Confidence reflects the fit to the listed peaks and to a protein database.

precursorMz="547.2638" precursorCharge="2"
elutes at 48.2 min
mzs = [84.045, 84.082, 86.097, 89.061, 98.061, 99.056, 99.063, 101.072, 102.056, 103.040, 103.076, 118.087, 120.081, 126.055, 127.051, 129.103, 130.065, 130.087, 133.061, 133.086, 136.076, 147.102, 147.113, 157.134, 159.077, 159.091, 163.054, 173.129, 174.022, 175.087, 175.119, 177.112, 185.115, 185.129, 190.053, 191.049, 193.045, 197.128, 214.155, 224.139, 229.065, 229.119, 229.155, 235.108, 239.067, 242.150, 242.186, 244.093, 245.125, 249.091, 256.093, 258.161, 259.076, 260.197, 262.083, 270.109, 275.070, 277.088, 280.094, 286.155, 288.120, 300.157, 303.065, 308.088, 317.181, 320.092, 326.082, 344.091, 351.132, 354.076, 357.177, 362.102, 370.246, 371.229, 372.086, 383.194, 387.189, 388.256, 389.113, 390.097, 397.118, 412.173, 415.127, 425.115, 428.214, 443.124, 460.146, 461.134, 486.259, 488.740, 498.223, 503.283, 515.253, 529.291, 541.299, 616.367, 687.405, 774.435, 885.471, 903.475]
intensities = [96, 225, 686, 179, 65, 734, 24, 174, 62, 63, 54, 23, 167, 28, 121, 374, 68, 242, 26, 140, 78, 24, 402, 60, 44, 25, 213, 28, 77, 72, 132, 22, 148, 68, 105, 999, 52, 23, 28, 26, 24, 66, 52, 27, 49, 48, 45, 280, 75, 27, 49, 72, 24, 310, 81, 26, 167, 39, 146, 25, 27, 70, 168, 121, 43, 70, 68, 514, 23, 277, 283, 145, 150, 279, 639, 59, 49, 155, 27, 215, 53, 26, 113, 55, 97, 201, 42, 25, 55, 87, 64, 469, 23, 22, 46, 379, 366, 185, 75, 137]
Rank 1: [Carbamyl]-M[Oxidation]ESALDQLK
Match confidence: 99%
Modifications: carbamylation on the N-terminus and oxidation on M1 | Molecular formula: C44H76N12O18S | Monoisotopic mass: 1092.5121 Da | Precursor mass error: +0.8 ppm | Share of listed intensity explained: 50% | Bond coverage: 8 of 8 | Protein: Transaldolase (TALDO1, P37837) | Location: 11-19 | Precursor neutral mass: 1092.513 Da
Explained peaks:
84.045 Imm-E-H2O
84.082 Imm-K-NH3
86.097 Imm-L/I
101.072 Imm-Q
102.056 Imm-E
129.103 y1-H2O+
130.087 y1-NH3+
147.113 y1+
163.054 a1+
191.049 b1+
242.186 y2-H2O+
256.093 b2-CH4SO+
260.197 y2+
270.109 internal-ESA-H2O
288.120 internal-ESA
300.157 internal-ALD
320.092 b2+
357.177 internal-LDQ
370.246 y3-H2O+
371.229 y3-NH3+
387.189 internal-SALD
388.256 y3+
389.113 b3-H2O+
428.214 internal-ALDQ
460.146 b4-H2O+
486.259 y4-NH3+
503.283 y4+
616.367 y5+
687.405 y6+
774.435 y7+
885.471 y8-H2O+
903.475 y8+

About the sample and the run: This sample is of Homo sapiens origin. Conditions of this sample: material: lung tissue; clinical group: lung squamous cell carcinoma tumor; method: label-free LC-MS/MS, Q Exactive, basic reversed-phase fractionation; fraction: bRPLC fraction 11. The digesting enzyme was trypsin. The experiment used HCD for fragmentation.